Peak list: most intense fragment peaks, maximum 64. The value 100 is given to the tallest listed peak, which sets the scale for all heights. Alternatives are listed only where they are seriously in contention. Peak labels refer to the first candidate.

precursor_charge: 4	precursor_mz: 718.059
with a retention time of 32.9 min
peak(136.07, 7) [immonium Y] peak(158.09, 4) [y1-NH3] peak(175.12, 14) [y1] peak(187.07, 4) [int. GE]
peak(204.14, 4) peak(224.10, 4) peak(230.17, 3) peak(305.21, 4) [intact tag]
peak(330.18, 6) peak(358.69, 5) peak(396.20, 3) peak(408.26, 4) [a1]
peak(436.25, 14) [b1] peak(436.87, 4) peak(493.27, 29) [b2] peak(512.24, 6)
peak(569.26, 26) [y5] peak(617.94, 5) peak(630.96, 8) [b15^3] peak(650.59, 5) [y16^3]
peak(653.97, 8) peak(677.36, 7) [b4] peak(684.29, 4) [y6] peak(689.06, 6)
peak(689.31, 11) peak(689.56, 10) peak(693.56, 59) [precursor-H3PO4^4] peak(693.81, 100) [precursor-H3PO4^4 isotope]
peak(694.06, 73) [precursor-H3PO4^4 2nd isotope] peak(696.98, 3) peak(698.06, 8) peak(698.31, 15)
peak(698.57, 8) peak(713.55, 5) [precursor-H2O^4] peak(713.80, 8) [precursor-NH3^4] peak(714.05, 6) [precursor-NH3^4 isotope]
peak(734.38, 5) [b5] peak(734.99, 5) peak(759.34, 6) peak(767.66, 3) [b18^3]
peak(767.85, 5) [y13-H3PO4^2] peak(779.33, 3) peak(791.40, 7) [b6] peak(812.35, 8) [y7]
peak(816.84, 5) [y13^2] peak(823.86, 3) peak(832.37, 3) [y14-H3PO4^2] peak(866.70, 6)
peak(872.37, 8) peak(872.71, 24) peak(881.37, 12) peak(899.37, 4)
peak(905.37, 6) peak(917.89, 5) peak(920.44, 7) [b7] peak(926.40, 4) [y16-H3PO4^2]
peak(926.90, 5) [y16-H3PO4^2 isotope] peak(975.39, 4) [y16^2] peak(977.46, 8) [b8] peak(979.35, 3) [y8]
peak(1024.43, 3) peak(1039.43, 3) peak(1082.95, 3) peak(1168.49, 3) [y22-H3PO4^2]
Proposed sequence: (tmtpro)-MGPSGGEGMEPERRDS(ph)QDGSSYR
Reliability: 99%
PTMs: a TMTpro tag on the N-terminus and phosphorylation on S16
Molecular formula: C105[13C]7H179N34[15N]2O46PS2
Calculated mass: 2868.2129 Da
Cleavages seen: 13 of 22
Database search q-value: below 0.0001
Taxon: Homo sapiens
Neutral mass: 2868.207 Da

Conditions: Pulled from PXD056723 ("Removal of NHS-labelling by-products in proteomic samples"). The study covers Homo sapiens and Bos taurus. Recorded for this sample: strain: Expi293; material: cell line tryptic peptides; treatment: pooled quench conditions; extract: phosphopeptide enriched (Zr IMAC); pooled channels: Tris, hydroxylamine, methylamine quench. The proteins were cleaved with trypsin. The instrument in this experiment was Orbitrap Ascend; ions were fragmented by HCD.